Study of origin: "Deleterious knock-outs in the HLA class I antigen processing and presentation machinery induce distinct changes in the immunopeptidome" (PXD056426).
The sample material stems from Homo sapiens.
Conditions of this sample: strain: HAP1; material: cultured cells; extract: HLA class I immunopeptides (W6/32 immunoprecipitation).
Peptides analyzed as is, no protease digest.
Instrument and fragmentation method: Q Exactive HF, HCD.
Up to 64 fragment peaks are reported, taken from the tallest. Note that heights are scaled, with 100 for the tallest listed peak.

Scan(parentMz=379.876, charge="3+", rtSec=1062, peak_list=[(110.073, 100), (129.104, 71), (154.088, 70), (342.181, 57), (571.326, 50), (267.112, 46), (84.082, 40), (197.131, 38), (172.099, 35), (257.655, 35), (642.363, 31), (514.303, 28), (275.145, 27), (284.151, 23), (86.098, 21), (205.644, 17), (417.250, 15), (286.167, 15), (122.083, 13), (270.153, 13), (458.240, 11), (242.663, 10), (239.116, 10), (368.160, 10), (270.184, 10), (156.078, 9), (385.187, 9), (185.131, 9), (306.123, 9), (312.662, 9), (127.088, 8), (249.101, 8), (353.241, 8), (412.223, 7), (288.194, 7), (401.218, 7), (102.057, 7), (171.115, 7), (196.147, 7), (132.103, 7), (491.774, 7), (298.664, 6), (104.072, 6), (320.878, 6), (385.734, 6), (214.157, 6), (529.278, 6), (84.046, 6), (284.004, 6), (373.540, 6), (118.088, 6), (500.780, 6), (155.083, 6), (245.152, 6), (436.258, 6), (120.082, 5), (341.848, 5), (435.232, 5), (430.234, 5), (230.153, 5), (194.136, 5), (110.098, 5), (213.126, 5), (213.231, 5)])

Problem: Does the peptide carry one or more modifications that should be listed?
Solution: Nope.

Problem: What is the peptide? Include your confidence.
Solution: HETKAGPERL (99%)

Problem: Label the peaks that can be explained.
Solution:
  84.05 imm E-H2O
  84.08 imm K-NH3
  86.10 imm L/I
  102.06 imm E
  110.07 imm H
  127.09 GP-CO internal
  132.10 y1
  155.08 GP internal
  230.15 TK internal
  239.12 a2
  249.10 b2-H2O
  257.66 y4++
  267.11 b2
  275.15 b5-H2O++
  284.15 b5++
  286.17 y5++
  312.66 b6++
  368.16 b3
  385.73 y7++
  417.25 y3
  430.23 ETKA internal
  436.26 y8++
  491.77 y9-H2O++
  500.78 y9++
  514.30 y4
  571.33 y5
  642.36 y6

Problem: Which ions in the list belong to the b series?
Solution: b2, b3, b5 and b6.

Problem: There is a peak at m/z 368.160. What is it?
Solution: The ion observed at m/z 368.160 is b3. It represents the first 3 residues (HET), charge 1+.

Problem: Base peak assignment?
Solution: For m/z 110.073, the assignment is imm H: the immonium ion of histidine.

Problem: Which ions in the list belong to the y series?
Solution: y1, y3, y4, y5, y6, y7, y8 and y9.